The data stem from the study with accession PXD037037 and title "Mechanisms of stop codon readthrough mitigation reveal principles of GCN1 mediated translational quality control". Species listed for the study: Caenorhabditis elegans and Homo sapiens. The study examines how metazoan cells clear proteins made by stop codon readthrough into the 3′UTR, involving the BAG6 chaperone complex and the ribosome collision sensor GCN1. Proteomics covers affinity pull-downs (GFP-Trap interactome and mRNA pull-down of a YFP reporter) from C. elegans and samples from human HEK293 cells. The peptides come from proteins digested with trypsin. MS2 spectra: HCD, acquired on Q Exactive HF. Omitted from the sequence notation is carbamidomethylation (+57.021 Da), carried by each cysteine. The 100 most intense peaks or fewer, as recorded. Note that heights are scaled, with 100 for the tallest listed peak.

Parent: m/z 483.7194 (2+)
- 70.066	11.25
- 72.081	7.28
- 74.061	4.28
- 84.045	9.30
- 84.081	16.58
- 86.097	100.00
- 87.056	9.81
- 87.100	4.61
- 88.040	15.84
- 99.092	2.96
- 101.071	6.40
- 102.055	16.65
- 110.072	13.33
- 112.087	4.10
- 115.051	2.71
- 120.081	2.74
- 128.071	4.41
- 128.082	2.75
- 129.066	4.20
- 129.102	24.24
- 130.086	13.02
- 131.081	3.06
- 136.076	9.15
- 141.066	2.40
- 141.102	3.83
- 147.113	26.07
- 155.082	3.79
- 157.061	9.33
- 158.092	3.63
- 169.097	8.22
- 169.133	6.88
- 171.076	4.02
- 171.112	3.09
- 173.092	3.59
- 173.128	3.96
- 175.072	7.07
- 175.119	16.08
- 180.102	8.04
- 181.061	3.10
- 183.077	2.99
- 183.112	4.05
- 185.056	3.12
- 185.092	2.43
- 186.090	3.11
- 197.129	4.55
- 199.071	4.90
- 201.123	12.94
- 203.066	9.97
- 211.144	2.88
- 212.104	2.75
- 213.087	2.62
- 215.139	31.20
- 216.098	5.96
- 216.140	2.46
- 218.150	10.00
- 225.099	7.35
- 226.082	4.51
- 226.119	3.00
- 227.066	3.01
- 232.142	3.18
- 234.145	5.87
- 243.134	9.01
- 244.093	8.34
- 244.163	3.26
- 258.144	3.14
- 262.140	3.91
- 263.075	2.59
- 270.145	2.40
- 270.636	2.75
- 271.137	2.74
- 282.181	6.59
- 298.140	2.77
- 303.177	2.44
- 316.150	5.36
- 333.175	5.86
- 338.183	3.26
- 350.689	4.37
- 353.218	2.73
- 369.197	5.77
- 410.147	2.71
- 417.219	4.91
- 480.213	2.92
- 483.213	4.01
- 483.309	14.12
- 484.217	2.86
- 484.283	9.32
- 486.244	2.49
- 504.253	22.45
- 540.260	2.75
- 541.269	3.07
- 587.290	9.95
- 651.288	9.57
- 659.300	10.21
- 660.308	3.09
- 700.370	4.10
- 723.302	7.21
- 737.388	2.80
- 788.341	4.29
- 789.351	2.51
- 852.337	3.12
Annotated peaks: y1 +R at 175.119, y2 +Q at 303.177, y3 +N at 417.219, y4 +S at 504.253, y5 +M(ox) at 651.288, b2 +SD at 203.066, b3 +L at 316.150, y1-NH3 at 158.092, y4-H2O at 486.244, y5-CH4SO at 587.290, y6-CH4SO at 700.370, b2-H2O at 185.056, b3-H2O at 298.140, a2 at 175.072, Imm-Q-NH3 at 84.045, Imm-L/I at 86.097, Imm-N at 87.056, Imm-D at 88.040, Imm-Q at 101.071, Imm-R-NH3 at 112.087, Imm-L/I iso1 at 87.100
Peptide: SDLM(ox)SNQR (secure)
Formula: C36H63N13O16S; Mass error: +0.6 ppm; Residues the ladder does not order: S1-D2